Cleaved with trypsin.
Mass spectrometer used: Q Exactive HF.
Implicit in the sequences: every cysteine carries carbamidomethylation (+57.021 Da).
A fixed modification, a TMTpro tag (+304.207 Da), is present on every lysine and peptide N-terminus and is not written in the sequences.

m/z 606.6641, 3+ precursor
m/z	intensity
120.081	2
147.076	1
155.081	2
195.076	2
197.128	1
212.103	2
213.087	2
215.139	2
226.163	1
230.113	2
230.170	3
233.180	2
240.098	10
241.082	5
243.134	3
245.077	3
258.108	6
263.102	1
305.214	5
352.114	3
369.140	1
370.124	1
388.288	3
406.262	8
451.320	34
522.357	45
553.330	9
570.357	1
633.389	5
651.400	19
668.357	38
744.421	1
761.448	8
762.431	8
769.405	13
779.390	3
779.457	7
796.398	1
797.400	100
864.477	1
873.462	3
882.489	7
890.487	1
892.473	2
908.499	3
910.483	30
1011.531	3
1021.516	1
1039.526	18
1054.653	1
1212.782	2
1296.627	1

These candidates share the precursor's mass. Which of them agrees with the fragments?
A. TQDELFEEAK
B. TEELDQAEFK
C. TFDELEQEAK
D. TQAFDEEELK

Option C. Matching the b and y ions to the spectrum gives 6 for A, 4 for B, 13 for C and 3 for D.

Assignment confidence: confident
Interpreted peaks: 120.081 -> F immonium, 215.139 -> int EL-CO, 226.163 -> y1^2+, 230.113 -> int EQ-CO, 240.098 -> int EQ-H2O, 243.134 -> int EL, 245.077 -> int DE, 258.108 -> int EQ, 263.102 -> int FD, 305.214 -> whole tag, 406.262 -> b1, 451.320 -> y1, 522.357 -> y2, 553.330 -> b2, 633.389 -> y3-H2O, 651.400 -> y3, 668.357 -> b3, 761.448 -> y4-H2O, 762.431 -> y4-NH3, 769.405 -> a4, 779.390 -> b4-H2O, 779.457 -> y4, 797.400 -> b4, 882.489 -> a5, 890.487 -> y5-H2O, 892.473 -> b5-H2O, 908.499 -> y5, 910.483 -> b5, 1011.531 -> a6, 1021.516 -> b6-H2O, 1039.526 -> b6, 1296.627 -> b8